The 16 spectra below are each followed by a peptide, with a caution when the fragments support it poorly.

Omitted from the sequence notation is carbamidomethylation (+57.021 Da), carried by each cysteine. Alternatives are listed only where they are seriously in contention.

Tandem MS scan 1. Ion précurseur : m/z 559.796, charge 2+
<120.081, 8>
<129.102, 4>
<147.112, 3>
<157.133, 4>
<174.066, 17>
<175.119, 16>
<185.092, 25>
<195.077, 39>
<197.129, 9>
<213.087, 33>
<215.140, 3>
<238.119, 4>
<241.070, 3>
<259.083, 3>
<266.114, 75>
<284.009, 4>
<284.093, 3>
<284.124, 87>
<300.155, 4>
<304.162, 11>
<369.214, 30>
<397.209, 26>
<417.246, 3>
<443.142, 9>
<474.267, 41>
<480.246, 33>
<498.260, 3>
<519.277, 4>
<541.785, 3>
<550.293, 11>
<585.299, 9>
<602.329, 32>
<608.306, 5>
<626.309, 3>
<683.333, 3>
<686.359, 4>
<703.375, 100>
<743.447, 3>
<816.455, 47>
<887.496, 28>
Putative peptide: (+43.01)-TSALTQGLER (very strong, 99%)
Fragment assignments:
- y1, 175.119
- internal GLE, 300.155
- y2, 304.162
- y3, 417.246
- y4, 474.267
- y5-NH3, 585.299
- y5, 602.329
- y6, 703.375
- y7, 816.455
- y8, 887.496

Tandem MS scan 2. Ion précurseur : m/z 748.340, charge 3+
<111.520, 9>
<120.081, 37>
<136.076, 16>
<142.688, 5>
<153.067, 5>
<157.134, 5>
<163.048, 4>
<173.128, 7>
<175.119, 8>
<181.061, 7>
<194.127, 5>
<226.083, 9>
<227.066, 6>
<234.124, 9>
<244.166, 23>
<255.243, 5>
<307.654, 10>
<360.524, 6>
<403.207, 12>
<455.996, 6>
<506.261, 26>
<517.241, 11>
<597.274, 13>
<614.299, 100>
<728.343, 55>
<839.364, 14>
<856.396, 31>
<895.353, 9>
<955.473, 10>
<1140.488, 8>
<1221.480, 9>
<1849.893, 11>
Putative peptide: QDSSTGSYSINFVQNPNNNR with an M+1 precursor (strong, 85%) / something else (very weak, 15%)
Fragment assignments:
- F immonium, 120.081
- Y immonium, 136.076
- y1, 175.119
- b2-H2O, 226.083
- b2-NH3, 227.066
- y5²⁺, 307.654
- y3, 403.207
- y4, 517.241
- y5-NH3, 597.274
- y5, 614.299
- y6, 728.343
- y7-NH3, 839.364
- y7, 856.396
- b9-H2O, 895.353
- y8, 955.473
- b11, 1140.488

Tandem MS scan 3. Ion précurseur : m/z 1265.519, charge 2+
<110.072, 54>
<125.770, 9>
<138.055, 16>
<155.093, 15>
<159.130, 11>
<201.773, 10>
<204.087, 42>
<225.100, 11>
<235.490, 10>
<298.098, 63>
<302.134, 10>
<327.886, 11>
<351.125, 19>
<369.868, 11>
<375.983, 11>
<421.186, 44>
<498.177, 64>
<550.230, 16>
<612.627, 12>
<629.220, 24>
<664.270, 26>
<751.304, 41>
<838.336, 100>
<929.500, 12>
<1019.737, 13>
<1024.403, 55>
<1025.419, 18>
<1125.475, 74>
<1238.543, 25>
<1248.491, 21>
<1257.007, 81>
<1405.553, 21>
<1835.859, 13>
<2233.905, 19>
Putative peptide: HCAEMSSNNNFLTWSSNECNK (very strong, 99%)
Fragment assignments:
- H immonium, 110.072
- b2, 298.098
- b3-H2O, 351.125
- y3, 421.186
- b4, 498.177
- y4, 550.230
- b5, 629.220
- y5, 664.270
- y6, 751.304
- y7, 838.336
- y8, 1024.403
- y9, 1125.475
- y10, 1238.543
- precursor-NH3²⁺, 1257.007
- b12, 1405.553

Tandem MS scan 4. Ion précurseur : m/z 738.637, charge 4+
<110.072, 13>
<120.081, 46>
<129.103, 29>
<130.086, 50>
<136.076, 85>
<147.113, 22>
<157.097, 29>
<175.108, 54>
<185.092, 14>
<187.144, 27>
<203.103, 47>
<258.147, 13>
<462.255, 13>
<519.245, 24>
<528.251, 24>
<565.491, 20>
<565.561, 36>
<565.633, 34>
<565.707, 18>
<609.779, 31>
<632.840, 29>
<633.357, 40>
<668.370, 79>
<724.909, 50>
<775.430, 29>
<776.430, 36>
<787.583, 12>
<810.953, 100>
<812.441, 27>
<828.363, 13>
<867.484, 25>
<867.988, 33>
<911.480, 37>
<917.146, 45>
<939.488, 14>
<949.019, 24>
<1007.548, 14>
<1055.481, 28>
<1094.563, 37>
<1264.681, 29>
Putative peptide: TTSCQHLVQYLATIAGISGNKVFSVEK (very strong, 99%)
Fragment assignments:
- H immonium, 110.072
- F immonium, 120.081
- y1-H2O, 129.103
- y1-NH3, 130.086
- Y immonium, 136.076
- y1, 147.113
- a2, 175.108
- b2-H2O, 185.092
- b2, 203.103
- y2-H2O, 258.147
- y4, 462.255
- b9-H2O²⁺, 519.245
- b9²⁺, 528.251
- b10²⁺, 609.779
- y12²⁺, 632.840
- y13²⁺, 668.370
- y14²⁺, 724.909
- y15²⁺, 775.430
- y16²⁺, 810.953
- b7, 828.363
- y17²⁺, 867.484
- y17²⁺+i, 867.988
- y25³⁺, 917.146
- y18²⁺, 949.019
- y9, 1007.548
- b9, 1055.481
- y10, 1094.563
- y12, 1264.681

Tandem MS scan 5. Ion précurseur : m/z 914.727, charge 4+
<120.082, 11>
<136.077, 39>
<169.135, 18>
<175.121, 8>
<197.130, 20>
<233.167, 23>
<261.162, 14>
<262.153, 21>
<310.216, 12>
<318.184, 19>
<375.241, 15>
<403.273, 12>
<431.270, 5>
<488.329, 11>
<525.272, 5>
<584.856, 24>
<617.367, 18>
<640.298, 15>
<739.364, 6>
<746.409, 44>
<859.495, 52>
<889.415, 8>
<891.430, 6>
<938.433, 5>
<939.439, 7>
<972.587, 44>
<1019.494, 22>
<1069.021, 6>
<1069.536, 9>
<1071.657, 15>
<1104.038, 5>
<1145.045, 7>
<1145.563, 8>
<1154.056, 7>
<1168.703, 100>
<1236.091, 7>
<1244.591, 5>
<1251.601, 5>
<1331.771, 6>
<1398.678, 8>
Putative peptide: FIGIGGDYDGAGKFPQGLEDVSTYPVLIEELLSR (very strong, 99%)
Fragment assignments:
- F immonium, 120.082
- Y immonium, 136.077
- internal PV-CO, 169.135
- y1, 175.121
- internal PV, 197.130
- a2, 233.167
- b2, 261.162
- y2, 262.153
- internal PVL, 310.216
- b3, 318.184
- y3, 375.241
- a4, 403.273
- b4, 431.270
- y4, 488.329
- internal PQGLE, 525.272
- y10²⁺, 584.856
- y5, 617.367
- internal PQGLED, 640.298
- b15-H2O²⁺, 739.364
- y6, 746.409
- y7, 859.495
- b9, 938.433
- y8, 972.587
- b20²⁺, 1019.494
- b21²⁺, 1069.021
- y9, 1071.657
- b22-NH3²⁺, 1104.038
- b23-H2O²⁺, 1154.056
- y10, 1168.703
- b24-NH3²⁺, 1236.091
- b24²⁺, 1244.591
- b13, 1251.601
- y11, 1331.771
- b14, 1398.678

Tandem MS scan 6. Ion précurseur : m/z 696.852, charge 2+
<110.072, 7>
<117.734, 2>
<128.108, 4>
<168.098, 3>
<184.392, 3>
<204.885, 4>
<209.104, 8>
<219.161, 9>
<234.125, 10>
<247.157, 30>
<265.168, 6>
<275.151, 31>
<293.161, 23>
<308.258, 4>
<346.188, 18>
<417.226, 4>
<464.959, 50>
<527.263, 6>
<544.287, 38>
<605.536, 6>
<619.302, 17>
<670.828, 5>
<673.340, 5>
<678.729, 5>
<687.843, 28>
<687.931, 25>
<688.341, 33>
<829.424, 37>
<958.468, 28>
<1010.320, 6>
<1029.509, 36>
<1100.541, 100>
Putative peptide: (+42.01)-LHAAEGVEPGSQR (very strong, 99%)
Fragment assignments:
- H immonium, 110.072
- a1, 128.108
- internal HA, 209.104
- a2, 265.168
- b2-H2O, 275.151
- b2, 293.161
- b3-H2O, 346.188
- b4-H2O, 417.226
- y5-NH3, 527.263
- y5, 544.287
- y12²⁺, 619.302
- y6, 673.340
- precursor-H2O²⁺, 687.843
- precursor-NH3²⁺, 688.341
- y8, 829.424
- y9, 958.468
- y10, 1029.509
- y11, 1100.541

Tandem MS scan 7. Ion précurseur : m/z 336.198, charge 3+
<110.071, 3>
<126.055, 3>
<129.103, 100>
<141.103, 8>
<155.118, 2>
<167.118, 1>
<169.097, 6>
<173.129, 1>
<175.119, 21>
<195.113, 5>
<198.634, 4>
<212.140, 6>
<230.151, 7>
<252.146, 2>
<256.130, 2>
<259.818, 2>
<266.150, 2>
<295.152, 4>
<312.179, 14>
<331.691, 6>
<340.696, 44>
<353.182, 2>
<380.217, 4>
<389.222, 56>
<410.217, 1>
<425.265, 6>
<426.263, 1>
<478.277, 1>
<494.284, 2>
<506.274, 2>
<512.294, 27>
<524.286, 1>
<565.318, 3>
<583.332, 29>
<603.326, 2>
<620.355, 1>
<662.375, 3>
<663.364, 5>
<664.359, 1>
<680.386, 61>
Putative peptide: TKPPASIHR (very strong, 99%)
Fragment assignments:
- H immonium, 110.071
- internal PA-CO, 141.103
- internal PP-CO, 167.118
- internal PA, 169.097
- y1, 175.119
- internal PP, 195.113
- b2-H2O, 212.140
- b2, 230.151
- internal PAS, 256.130
- y7³⁺, 259.818
- internal PPA, 266.150
- y2-NH3, 295.152
- y2, 312.179
- y6-H2O²⁺, 331.691
- y6²⁺, 340.696
- internal PPAS, 353.182
- y7-H2O²⁺, 380.217
- y7²⁺, 389.222
- y3, 425.265
- y4-H2O, 494.284
- internal PASIH, 506.274
- y4, 512.294
- y5-H2O, 565.318
- y5, 583.332
- internal PPASIH, 603.326
- y6-H2O, 662.375
- y6-NH3, 663.364
- y6, 680.386

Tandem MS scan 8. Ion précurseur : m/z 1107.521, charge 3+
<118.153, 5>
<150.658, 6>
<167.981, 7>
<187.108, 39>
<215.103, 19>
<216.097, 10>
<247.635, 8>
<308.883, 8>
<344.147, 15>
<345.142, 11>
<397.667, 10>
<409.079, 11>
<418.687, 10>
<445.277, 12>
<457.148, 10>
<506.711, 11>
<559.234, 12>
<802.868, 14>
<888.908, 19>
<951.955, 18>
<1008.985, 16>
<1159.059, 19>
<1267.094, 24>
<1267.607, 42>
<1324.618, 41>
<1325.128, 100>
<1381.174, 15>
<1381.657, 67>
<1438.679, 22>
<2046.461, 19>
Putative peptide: DVETNIDSESTLIQGISEERDGMMSHGQLK with an M+1 precursor (strong, 90%)
Fragment assignments:
- a2, 187.108
- b2, 215.103
- b3, 344.147
- internal ETN, 345.142
- y4, 445.277
- b5, 559.234
- y14²⁺, 802.868
- y17²⁺, 951.955
- y21²⁺, 1159.059
- y23²⁺, 1267.094
- y23²⁺+i, 1267.607
- y24²⁺, 1324.618
- y24²⁺+i, 1325.128
- y25²⁺, 1381.174

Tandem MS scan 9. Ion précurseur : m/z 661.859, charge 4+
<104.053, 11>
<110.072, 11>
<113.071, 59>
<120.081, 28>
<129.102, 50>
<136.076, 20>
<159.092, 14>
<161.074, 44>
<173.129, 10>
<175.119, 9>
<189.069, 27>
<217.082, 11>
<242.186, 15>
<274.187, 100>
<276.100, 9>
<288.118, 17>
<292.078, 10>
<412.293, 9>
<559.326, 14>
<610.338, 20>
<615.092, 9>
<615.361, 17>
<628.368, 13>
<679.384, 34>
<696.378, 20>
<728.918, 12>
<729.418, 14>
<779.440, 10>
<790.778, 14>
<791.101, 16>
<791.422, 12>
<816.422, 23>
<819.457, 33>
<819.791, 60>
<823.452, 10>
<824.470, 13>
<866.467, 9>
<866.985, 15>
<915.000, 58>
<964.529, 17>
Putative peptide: GMSEALKVPSSTVEYLKKHGIDVR (very strong, 99%)
Fragment assignments:
- M immonium, 104.053
- H immonium, 110.072
- Y immonium, 136.076
- a2, 161.074
- y1, 175.119
- b2, 189.069
- internal SE, 217.082
- internal LK, 242.186
- y2, 274.187
- b3, 276.100
- internal SEA, 288.118
- internal ALKV, 412.293
- y5, 559.326
- y16³⁺, 610.338
- y11²⁺, 679.384
- y6, 696.378
- y12²⁺, 728.918
- y12²⁺+i, 729.418
- y13²⁺, 779.440
- b8, 816.422
- y22³⁺, 819.457
- y22³⁺+i, 819.791
- y7, 824.470
- y15²⁺, 866.467
- y16²⁺, 915.000
- y17²⁺, 964.529

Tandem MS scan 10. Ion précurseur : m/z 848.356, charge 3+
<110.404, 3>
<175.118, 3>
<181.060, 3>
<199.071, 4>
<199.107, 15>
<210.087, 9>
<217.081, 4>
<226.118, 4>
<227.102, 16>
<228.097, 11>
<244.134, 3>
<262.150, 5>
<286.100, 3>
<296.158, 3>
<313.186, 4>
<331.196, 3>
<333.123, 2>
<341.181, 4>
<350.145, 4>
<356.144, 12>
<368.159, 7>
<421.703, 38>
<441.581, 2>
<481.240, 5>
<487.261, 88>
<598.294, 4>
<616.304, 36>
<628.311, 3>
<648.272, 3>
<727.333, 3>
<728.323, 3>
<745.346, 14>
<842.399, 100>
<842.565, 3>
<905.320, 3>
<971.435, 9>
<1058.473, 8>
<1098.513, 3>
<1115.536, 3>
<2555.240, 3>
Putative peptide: GSTISAFDGGSDSSSESEPEEPQSR (strong, 90%)
Fragment assignments:
- y1, 175.118
- internal SE-H2O, 199.071
- internal EP-CO, 199.107
- internal SE, 217.081
- internal PQ, 226.118
- internal EP, 227.102
- b3-H2O, 228.097
- y4²⁺, 244.134
- y2, 262.150
- b4-H2O, 341.181
- internal EPE, 356.144
- y7²⁺, 421.703
- y4, 487.261
- y5-H2O, 598.294
- y5, 616.304
- y6-H2O, 727.333
- y6-NH3, 728.323
- y6, 745.346
- y7, 842.399
- y8, 971.435
- y9, 1058.473

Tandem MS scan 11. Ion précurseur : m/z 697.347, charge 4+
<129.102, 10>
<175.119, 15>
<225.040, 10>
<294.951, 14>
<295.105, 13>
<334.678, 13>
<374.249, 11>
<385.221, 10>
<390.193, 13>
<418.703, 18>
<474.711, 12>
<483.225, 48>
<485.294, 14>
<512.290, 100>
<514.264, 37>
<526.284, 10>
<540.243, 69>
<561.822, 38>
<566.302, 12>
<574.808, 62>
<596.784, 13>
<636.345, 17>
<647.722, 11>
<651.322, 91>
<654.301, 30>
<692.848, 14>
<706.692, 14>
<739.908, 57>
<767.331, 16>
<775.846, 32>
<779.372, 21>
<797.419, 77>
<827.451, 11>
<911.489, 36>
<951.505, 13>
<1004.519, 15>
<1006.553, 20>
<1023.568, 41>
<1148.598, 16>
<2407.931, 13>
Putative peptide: VREEHQGENLDENLVPVAAAEGRPR with an M+1 precursor (strong, 90%)
Fragment assignments:
- y1, 175.119
- y6-NH3²⁺, 334.678
- b3, 385.221
- b6²⁺, 390.193
- b7²⁺, 418.703
- b8-NH3²⁺, 474.711
- b8²⁺, 483.225
- y4, 485.294
- y10²⁺, 512.290
- b4, 514.264
- b9²⁺, 540.243
- y11²⁺, 561.822
- b10²⁺, 596.784
- b5, 651.322
- b11²⁺, 654.301
- precursor-NH3⁴⁺, 692.848
- y14²⁺, 739.908
- b13-NH3²⁺, 767.331
- b13²⁺, 775.846
- b6, 779.372
- y15²⁺, 797.419
- y8, 827.451
- y10-NH3, 1006.553
- y10, 1023.568

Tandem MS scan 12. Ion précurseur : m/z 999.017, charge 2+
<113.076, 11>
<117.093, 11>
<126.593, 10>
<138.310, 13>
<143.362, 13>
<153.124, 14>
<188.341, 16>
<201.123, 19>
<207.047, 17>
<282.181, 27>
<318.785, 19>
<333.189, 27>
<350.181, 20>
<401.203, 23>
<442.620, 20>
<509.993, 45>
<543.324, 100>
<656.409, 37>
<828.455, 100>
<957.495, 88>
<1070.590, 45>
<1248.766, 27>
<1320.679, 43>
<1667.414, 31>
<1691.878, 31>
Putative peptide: ISVVDYSYLEGDLPISAR (strong, 90%)
Fragment assignments:
- b2, 201.123
- b3-H2O, 282.181
- y3, 333.189
- internal SVVD, 401.203
- y5, 543.324
- y6, 656.409
- y8, 828.455
- y9, 957.495
- y10, 1070.590
- y12, 1320.679

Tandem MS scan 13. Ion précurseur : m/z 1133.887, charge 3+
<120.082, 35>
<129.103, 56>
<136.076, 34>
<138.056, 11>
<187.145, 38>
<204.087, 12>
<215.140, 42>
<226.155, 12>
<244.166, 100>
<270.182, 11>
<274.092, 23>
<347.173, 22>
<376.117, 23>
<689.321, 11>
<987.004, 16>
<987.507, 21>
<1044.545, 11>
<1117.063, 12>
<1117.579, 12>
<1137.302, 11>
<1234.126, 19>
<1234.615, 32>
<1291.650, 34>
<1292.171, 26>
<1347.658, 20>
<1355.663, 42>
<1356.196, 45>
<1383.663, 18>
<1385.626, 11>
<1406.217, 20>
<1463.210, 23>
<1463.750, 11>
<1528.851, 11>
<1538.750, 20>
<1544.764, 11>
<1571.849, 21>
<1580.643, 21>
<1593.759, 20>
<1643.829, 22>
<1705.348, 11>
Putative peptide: TLMEDVENSFFLN(+0.98)VNSQVTTVCQALAKDPK (very weak, 30%) / TLMEDVENSFFLNVN(+0.98)SQVTTVCQALAKDPK (very weak, 25%) / TLMEDVENSFFLNVNSQ(+0.98)VTTVCQALAKDPK (very weak, 15%) / TLMEDVENSFFLNVNSQVTTVCQ(+0.98)ALAKDPK (very weak, 15%) / something else (very weak, 15%)
These differ only in where the modification sits.
Fragment assignments (best match):
- F immonium, 120.082
- y1-H2O, 129.103
- a2, 187.145
- b2, 215.140
- y2-H2O, 226.155
- y2, 244.166
- internal MED, 376.117
- b6, 689.321
- y18²⁺, 987.507
- y20²⁺, 1117.579
- y22²⁺, 1234.615
- y23²⁺, 1291.650
- y24-NH3²⁺, 1347.658
- y24²⁺, 1356.196
- y26²⁺, 1463.210

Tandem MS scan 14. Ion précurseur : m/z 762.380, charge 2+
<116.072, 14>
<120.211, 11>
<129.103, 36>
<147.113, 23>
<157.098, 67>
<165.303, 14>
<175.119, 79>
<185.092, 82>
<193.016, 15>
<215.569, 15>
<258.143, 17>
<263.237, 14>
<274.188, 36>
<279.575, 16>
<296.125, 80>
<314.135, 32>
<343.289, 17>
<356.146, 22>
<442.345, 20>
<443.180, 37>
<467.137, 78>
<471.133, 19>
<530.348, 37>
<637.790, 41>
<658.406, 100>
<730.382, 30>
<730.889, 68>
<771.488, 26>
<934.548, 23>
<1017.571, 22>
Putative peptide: SPEEM(+15.99)YIQQKVR (very strong, 99%)
Fragment assignments:
- a2, 157.098
- y1, 175.119
- b2, 185.092
- y2, 274.188
- b3-H2O, 296.125
- b3, 314.135
- internal PEE, 356.146
- b4, 443.180
- y4, 530.348
- y5, 658.406
- precursor-CH4SO²⁺, 730.382
- y6, 771.488
- y7, 934.548

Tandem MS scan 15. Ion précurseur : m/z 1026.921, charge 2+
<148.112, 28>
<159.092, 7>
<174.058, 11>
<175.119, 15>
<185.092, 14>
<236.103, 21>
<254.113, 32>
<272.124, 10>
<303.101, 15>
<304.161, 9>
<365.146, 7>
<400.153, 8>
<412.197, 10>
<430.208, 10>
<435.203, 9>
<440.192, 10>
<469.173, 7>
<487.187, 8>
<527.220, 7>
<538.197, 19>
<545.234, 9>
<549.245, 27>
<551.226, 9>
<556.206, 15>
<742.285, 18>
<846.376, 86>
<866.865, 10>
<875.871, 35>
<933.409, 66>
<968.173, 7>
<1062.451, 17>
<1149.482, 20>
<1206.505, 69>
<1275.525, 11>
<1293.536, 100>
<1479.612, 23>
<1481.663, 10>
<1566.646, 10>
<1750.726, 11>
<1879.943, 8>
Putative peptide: (+42.01)-MEPSSWSGSESPAENMER (very strong, 99%)
Fragment assignments:
- W immonium, 159.092
- b1, 174.058
- y1, 175.119
- internal PS, 185.092
- internal PSS-H2O, 254.113
- internal PSS, 272.124
- b2, 303.101
- y2, 304.161
- b3, 400.153
- y3, 435.203
- b4-H2O, 469.173
- b4, 487.187
- internal PSSWS, 545.234
- y4, 549.245
- b5-H2O, 556.206
- b6-H2O, 742.285
- y7, 846.376
- y16-H2O²⁺, 866.865
- y16²⁺, 875.871
- y8, 933.409
- y9, 1062.451
- y10, 1149.482
- y11, 1206.505
- y12-H2O, 1275.525
- y12, 1293.536
- y13, 1479.612
- y14, 1566.646
- y16, 1750.726

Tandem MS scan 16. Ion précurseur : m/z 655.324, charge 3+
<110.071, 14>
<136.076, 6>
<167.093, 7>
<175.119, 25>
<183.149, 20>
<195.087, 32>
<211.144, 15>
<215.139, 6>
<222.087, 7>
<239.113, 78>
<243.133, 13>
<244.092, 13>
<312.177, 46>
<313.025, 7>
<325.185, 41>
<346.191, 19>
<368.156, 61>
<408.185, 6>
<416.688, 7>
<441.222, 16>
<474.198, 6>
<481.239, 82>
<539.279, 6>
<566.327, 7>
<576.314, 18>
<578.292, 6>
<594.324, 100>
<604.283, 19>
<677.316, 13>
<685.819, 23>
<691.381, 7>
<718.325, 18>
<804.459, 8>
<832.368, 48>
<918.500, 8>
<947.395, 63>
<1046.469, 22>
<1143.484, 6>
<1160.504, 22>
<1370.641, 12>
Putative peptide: THEIIPINVN(+0.98)NNYEHR (very strong, 99%)
Fragment assignments:
- H immonium, 110.071
- Y immonium, 136.076
- y1, 175.119
- internal IP-CO, 183.149
- internal IP, 211.144
- internal EI-CO, 215.139
- b2, 239.113
- internal EI, 243.133
- y2, 312.177
- internal PIN, 325.185
- b6²⁺, 346.191
- b3, 368.156
- y6²⁺, 416.688
- y3, 441.222
- y7²⁺, 474.198
- b4, 481.239
- internal PINVN(+0.98), 539.279
- a5, 566.327
- b5-H2O, 576.314
- b5, 594.324
- y4, 604.283
- y11-NH3²⁺, 677.316
- y11²⁺, 685.819
- b6, 691.381
- y5, 718.325
- b7, 804.459
- y6, 832.368
- b8, 918.500
- y7, 947.395
- y8, 1046.469
- y9-NH3, 1143.484
- y9, 1160.504
- y11, 1370.641

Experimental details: Derived from Homo sapiens. Proteins were subjected to digestion with trypsin. Note that fragmentation was by HCD.